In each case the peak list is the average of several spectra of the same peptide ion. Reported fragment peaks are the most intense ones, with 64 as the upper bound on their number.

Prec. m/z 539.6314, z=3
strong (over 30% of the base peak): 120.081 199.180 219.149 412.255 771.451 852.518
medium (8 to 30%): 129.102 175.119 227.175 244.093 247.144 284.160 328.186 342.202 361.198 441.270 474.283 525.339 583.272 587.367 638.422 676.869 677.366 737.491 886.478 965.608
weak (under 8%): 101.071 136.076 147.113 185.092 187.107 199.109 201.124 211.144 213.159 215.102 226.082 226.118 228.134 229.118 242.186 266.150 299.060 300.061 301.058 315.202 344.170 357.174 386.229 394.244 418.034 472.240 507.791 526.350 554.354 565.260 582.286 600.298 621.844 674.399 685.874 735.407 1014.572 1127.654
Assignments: y1 +R (175.12) | y2 +W (361.20) | y3 +I (474.28) | y4 +L (587.37) | y5 +S (674.40) | y6 +P (771.45) | y6++ (386.23) | y7 +D (886.48) | y8 +K (1014.57) | y8++ (507.79) | y9 +L (1127.65) | y10++ +D (621.84) | y11++ +Q (685.87) | y12++ +V (735.41) | b2 +FV (247.14) | y2-NH3 (344.17) | y11-H2O++ (676.87) | y11-NH3++ (677.37) | a2 (219.15) | internal-PS (185.09) | internal-LI-CO (199.18) | internal-SL (201.12) | internal-LI (227.18) | internal-VQ (228.13) | internal-DL (229.12) | internal-LK (242.19) | internal-QD (244.09) | internal-QDL (357.17) | internal-DLKD (472.24) | imm. Q (101.07) | imm. F (120.08)
Potential peptides: {"FVQDLKDPSLIWR": "99%"}
Formula: C76H117N19O20 | Monoisotopic mass: 1615.8722 Da | Cleavages seen: 12 of 12

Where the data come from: Taxonomy: Escherichia coli. Fragmentation was carried out by HCD.